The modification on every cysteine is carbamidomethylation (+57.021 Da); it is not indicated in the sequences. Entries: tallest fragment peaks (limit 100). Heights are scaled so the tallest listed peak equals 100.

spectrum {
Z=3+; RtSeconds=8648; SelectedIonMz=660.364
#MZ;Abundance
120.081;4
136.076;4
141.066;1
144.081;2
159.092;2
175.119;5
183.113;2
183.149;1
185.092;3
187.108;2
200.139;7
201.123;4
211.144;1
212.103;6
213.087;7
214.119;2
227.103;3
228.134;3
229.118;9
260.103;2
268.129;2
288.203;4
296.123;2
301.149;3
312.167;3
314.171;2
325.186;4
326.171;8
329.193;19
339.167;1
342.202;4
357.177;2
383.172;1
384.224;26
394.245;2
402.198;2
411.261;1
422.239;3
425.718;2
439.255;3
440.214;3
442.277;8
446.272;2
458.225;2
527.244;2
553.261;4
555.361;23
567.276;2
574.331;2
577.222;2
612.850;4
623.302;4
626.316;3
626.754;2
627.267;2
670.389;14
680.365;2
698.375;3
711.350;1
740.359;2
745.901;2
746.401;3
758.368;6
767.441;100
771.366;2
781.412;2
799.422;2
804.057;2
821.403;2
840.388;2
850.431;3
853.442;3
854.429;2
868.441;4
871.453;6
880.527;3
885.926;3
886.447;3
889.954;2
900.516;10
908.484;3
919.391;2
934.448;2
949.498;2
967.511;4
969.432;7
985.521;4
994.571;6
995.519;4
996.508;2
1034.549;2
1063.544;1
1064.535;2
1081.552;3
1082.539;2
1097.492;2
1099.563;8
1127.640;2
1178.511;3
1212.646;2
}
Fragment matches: {"175.119": "y1 +R", "329.193": "y3 +PG", "442.277": "y4 +L", "555.361": "y5 +L", "670.389": "y6 +D", "767.441": "y7 +P", "384.224": "y7++", "880.527": "y8 +I", "994.571": "y9 +N", "229.118": "b2 +LD", "342.202": "b3 +L", "439.255": "b4 +P", "698.375": "b7 +STA", "799.422": "b8 +T", "886.447": "b9 +S", "985.521": "b10 +V", "1099.563": "b11 +N", "1212.646": "b12 +I", "312.167": "y3-NH3", "680.365": "b7-H2O", "781.412": "b8-H2O", "868.441": "b9-H2O", "967.511": "b10-H2O", "1081.552": "b11-H2O", "1082.539": "b11-NH3", "201.123": "a2", "411.261": "a4", "183.149": "int. LP-CO", "185.092": "int. PS", "187.108": "int. SV", "200.139": "int. NI-CO", "211.144": "int. LP", "213.087": "int. PD", "214.119": "int. VN", "228.134": "int. NI", "301.149": "int. SVN", "325.186": "int. NIP", "326.171": "int. DLP", "357.177": "int. PSTA", "402.198": "int. TSVN", "440.214": "int. NIPD", "458.225": "int. PSTAT"}
Match: LDLPSTATSVNIPDLLPGR, probability 0.99
Calculated mass: 1978.0735 Da; Share of listed intensity explained: 67%; Backbone bonds with an ion: 14 of 18; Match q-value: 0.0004; Stretches of unproven order: L1-D2, S5-A7, P17-G18

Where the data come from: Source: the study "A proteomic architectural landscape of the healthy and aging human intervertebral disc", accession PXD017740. The sample under study is from Homo sapiens. Sample details: material: intervertebral disc; extract: 4M guanidine hydrochloride extract, tryptic peptides; fraction: high pH reversed-phase fraction 2. Protease used: trypsin. Acquisition details: instrument Orbitrap Fusion Lumos, fragmentation HCD.